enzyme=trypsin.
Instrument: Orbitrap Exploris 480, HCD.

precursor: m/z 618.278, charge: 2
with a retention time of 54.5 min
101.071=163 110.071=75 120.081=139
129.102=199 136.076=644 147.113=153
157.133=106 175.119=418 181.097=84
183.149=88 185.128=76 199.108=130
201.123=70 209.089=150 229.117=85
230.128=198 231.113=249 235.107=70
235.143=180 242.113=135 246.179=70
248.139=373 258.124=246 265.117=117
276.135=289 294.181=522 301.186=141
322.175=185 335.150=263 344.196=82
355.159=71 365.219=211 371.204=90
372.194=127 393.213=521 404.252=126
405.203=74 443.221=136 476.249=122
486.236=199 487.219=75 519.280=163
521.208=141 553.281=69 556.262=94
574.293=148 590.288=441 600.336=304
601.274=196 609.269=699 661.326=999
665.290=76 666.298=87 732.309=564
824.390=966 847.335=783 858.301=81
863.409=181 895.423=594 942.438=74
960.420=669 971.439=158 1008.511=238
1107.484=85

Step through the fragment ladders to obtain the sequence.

The precursor sits at m/z 618.278 with charge 2+, so the neutral mass is 1234.541 Da.

y series, read from the C-terminus, starting from water plus a proton (19.018):
y1 175.119: +156.101 = R
y2 335.150: +160.031 = C(+57.02)
y4 521.208: +186.058 = a gap that fits A + D, or E + G (order open)
y6 732.309: +211.101 = a gap that fits N + P (order open)
y7 847.335: +115.026 = D
y8 960.420: +113.085 = L/I
y9 1107.484: +147.064 = F
Interval from the last y ion to the full peptide (MH+): 128.06 = Q

Together the steps give QFLD[211.101 Da][186.058 Da]C[Carbamidomethyl]R, with each open stretch written as its mass. Read L as L or I.

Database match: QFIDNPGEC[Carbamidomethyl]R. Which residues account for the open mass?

211.101 = NP (calculated 211.096)
186.058 = GE (calculated 186.064)
Peptide mass: 1234.540 Da (calculated).

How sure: 0.99
Ion assignments:
847.335	y7
609.269	precursor-H2O++
960.420	y8
732.309	y6
175.119	y1
248.139	a2
276.135	b2
335.150	y2
258.124	b2-H2O
486.236	b4-H2O
101.071	a1
521.208	y4
120.081	F immonium
372.194	b3-NH3
371.204	b3-H2O
1107.484	y9
487.219	b4-NH3
Probably mixed in: EPLAYANATER, 2+, precursor 617.80. Ions: y4 476.249, y5 590.288, y6 661.326, y7 824.390, y8 895.423, y9 1008.511